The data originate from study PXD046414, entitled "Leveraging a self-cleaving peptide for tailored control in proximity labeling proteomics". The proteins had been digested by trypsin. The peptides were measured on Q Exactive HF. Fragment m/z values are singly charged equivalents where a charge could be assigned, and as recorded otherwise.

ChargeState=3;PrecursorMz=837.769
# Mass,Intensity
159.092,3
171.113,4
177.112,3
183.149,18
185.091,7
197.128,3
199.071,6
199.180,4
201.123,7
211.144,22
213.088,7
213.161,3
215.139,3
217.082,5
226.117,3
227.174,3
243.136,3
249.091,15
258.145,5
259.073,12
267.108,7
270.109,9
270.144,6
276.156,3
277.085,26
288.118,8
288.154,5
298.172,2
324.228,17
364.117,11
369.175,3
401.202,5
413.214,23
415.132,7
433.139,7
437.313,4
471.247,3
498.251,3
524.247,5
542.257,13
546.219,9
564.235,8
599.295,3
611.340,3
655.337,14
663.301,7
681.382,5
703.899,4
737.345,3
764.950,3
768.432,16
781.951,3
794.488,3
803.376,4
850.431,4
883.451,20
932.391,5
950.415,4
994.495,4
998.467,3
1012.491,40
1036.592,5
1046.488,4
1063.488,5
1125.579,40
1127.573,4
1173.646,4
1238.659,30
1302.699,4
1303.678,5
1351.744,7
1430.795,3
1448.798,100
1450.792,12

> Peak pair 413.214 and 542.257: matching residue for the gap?
The difference is 129.043, which corresponds to glutamate (E), residue mass 129.043.

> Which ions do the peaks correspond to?
internal VA 171.113; internal LP-CO 183.149; internal ES-H2O 199.071; internal LL-CO 199.180; internal SL 201.123; internal LP 211.144; b2-CH4SO 213.088; internal LV 213.161; internal EL-CO 215.139; internal ES 217.082; internal LL 227.174; internal EL 243.136; a2 249.091; y2-H2O 258.145; b2-H2O 259.073; internal EH 267.108; internal ASE-H2O 270.109; internal SSL-H2O 270.144; y2 276.156; b2 277.085; internal ASE 288.118; internal SSL 288.154; internal LPL 324.228; b3 364.117; internal ASEL 401.202; y3 413.214; b4-H2O 433.139; internal LPLL 437.313; internal LIED 471.247; y4-H2O 524.247; y4 542.257; b5-H2O 546.219; b5 564.235; y5 655.337; b6 663.301; internal PLLIED 681.382; y7 883.451; b9 950.415; y8 1012.491; b10 1063.488; y9 1125.579; y10 1238.659; y11 1351.744; y12-H2O 1430.795; y12 1448.798

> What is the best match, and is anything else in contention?
M[Oxidation]ESSLVASELPLLIEDLLEHEK
How sure: 0.99
Also possible: none found

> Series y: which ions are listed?
y2, y3, y4, y5, y7, y8, y9, y10, y11 and y12.